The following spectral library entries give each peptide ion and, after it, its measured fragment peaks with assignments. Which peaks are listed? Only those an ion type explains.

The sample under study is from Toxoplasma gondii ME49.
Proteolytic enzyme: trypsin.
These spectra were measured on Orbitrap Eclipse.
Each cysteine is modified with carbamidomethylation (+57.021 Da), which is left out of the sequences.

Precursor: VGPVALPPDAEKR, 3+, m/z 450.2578
129.102/176(a2) 175.119/149(y1) 226.155/64(a3) 254.151/61(b3)
268.165/75(PVA internal) 303.215/57(y2) 358.191/88(y6(2+)) 381.249/54(PVAL internal)
406.717/658(y7(2+)) 463.263/40(y8(2+)) 503.294/90(y4) 588.335/999(y11-NH3(2+))
618.319/81(y5) 638.314/40(PPDAEK internal) 715.371/342(y6) 812.424/385(y7)
Estimated confidence: secure

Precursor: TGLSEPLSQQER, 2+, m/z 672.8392
159.076/57(b2) 175.119/76(y1) 272.160/51(b3) 341.181/56(b4-H2O)
429.228/88(y7(2+)) 432.219/42(y3) 470.224/55(b5-H2O) 647.311/115(y5)
760.390/58(y6) 857.447/999(y7) 1073.519/349(y9)
Estimated confidence: secure

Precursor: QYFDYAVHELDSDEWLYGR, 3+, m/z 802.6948
110.071/522(immonium H) 120.081/951(immonium F) 136.075/554(immonium Y) 159.091/410(immonium W)
175.119/175(y1) 232.141/280(y2) 235.108/121(YA internal) 263.103/322(FD internal)
264.134/596(a2) 267.110/239(HE internal) 274.120/264(b2-H2O) 292.129/172(b2)
308.170/110(AVH internal) 350.135/172(DYA internal) 395.205/745(y3) 426.168/219(YFD internal)
439.195/129(b3) 495.223/121(HELD internal) 497.206/116(FDYA internal) 503.728/272(b8-H2O(2+))
508.289/665(y4) 536.215/241(b4-H2O) 537.204/299(b4-NH3) 568.249/398(b9-H2O(2+))
682.299/135(b11-H2O(2+)) 694.369/716(y5) 699.283/167(b5-H2O) 760.350/985(y12(2+))
770.319/443(b6-H2O) 796.694/414(parent-H2O(3+)) 797.029/999(parent-NH3(3+)) 823.413/486(y6)
845.394/235(y14(2+)) 869.387/503(b7-H2O) 918.421/107(y15-NH3(2+)) 926.931/328(y15(2+))
938.440/235(y7) 975.443/117(y16-H2O(2+)) 984.444/398(y16(2+)) 1025.471/608(y8)
1048.968/125(y17-H2O(2+)) 1057.979/413(y17(2+)) 1058.480/811(y17(2+) M+1) 1136.475/162(b9-NH3)
1140.501/836(y9) 1253.582/993(y10) 1382.623/881(y11) 1519.679/462(y12)
1566.654/133(b13-NH3) 1695.683/170(b14-NH3)
Estimated confidence: secure

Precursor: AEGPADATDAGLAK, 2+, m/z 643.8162
102.055/59(immonium E) 129.102/999(y1-H2O) 130.086/117(y1-NH3) 147.113/235(y1)
173.092/112(a2) 200.139/258(y2-H2O) 201.087/91(b2) 218.150/64(y2)
226.119/84(GPA internal) 284.124/84(EGP internal) 341.146/104(GPAD internal) 459.293/112(y5)
515.265/344(y11(2+)) 534.771/68(y12-H2O(2+)) 543.775/209(y12(2+)) 574.320/73(y6)
675.368/226(y7) 746.405/286(y8) 861.431/491(y9) 932.468/324(y10)
1029.519/120(y11) 1086.542/250(y12)
Estimated confidence: secure

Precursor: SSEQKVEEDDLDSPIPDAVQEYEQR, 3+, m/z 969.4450
147.076/19(a2) 175.071/35(b2) 175.119/30(y1) 185.091/37(SP internal)
213.087/82(PD internal) 229.118/36(VE internal) 284.124/145(PDA internal) 286.102/31(b3-H2O)
303.178/86(y2) 344.145/27(DDL internal) 383.192/25(PDAV internal) 560.270/41(b5)
574.243/29(b10(2+)) 595.283/84(y4) 609.284/34(y10-NH3(2+)) 617.790/154(y10(2+))
641.318/43(b6-H2O) 659.337/88(b6) 724.328/80(y5) 788.382/53(b7)
835.351/42(y6-NH3) 852.385/219(y6) 917.423/33(b8) 951.452/158(y7)
1022.489/237(y8) 1032.457/48(b9) 1137.516/103(y9) 1147.476/147(b10)
1217.554/45(y10-NH3) 1234.569/999(y10) 1347.643/46(y11) 1375.591/42(b12)
1462.621/79(b13)
Estimated confidence: secure